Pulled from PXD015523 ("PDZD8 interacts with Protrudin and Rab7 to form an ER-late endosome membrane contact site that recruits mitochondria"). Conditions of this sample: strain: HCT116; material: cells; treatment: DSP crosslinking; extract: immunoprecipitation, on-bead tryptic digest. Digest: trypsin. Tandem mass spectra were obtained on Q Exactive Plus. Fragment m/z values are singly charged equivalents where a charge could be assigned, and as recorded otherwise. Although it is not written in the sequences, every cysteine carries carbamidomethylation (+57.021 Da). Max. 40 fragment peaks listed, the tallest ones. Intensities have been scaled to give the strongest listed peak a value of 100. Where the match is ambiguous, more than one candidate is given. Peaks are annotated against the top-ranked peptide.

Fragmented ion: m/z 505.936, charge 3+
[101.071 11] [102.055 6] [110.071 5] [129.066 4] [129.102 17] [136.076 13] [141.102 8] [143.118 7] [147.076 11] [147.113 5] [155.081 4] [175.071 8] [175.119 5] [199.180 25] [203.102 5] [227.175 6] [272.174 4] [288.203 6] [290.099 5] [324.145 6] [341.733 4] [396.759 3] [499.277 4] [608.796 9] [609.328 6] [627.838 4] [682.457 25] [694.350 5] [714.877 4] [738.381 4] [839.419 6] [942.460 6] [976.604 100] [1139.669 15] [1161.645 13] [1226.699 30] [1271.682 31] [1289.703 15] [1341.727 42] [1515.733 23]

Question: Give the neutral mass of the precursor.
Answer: The neutral mass is 1514.786 Da, from (m/z − 1.00728) × 3.

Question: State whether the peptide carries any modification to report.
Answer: No.

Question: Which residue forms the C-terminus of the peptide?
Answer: It is arginine (R).

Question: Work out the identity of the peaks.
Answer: y9 (976.604) | y12 (1341.727) | y11 (1226.699) | y10 (1139.669) | imm Y (136.076) | a2 (147.076) | b2 (175.071) | y1 (175.119) | b3 (290.099) | y13 2+ (714.877) | y2 (272.174)

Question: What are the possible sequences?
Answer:
#1 SSDSYPLAPVRAPR (almost certain, 99%)

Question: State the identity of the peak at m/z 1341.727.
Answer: m/z 1341.727 corresponds to y12, i.e. the last 12 residues (DSYPLAPVRAPR), charge 1+.

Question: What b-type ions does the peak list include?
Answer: b2 and b3.

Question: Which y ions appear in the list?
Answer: y1, y2, y9, y10, y11, y12 and y13.

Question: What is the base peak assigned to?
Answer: The m/z 976.604 peak is y9, meaning the last 9 residues (PLAPVRAPR), charge 1+.